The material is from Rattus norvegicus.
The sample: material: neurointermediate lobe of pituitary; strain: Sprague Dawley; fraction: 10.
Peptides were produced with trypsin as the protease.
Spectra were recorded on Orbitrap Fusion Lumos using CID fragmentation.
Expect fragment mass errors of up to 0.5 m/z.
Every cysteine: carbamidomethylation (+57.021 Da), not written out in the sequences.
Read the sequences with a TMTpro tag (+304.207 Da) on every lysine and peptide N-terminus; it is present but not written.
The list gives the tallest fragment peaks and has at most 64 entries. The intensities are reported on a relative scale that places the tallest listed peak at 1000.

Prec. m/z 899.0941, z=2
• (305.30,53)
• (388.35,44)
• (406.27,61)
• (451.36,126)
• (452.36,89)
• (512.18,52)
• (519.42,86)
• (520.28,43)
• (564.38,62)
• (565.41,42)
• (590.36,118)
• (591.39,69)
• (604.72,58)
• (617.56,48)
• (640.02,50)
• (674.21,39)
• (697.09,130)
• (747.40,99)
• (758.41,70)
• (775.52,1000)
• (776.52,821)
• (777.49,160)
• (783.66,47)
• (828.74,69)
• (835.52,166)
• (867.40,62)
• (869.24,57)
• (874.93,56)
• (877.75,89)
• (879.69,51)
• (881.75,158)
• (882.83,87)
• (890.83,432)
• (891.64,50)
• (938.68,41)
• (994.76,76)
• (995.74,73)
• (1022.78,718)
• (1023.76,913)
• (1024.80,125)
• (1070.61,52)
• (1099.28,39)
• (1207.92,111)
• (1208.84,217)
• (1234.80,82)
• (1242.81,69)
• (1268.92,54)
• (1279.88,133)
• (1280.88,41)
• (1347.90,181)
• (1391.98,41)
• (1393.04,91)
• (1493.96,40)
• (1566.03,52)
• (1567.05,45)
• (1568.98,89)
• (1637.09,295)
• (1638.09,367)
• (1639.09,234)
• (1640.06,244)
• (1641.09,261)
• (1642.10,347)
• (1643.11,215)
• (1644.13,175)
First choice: TLAKPNLK
Confidence in the match: 0.98
Mods: only the fixed ones | Bonds covered: 6 of 7 | Taxon: Rattus norvegicus | Precursor neutral mass: 1796.174 Da | Order taken from the database: P5-N6
Annotated peaks: 388.35: y4++; 406.27: b1; 451.36: y1; 519.42: b2; 564.38: y2; 590.36: b3; 604.72: y5++; 617.56: b6++; 640.02: y6++; 758.41: y4-NH3; 775.52: y4; 994.76: a4; 1022.78: b4; 1207.92: y5; 1391.98: y7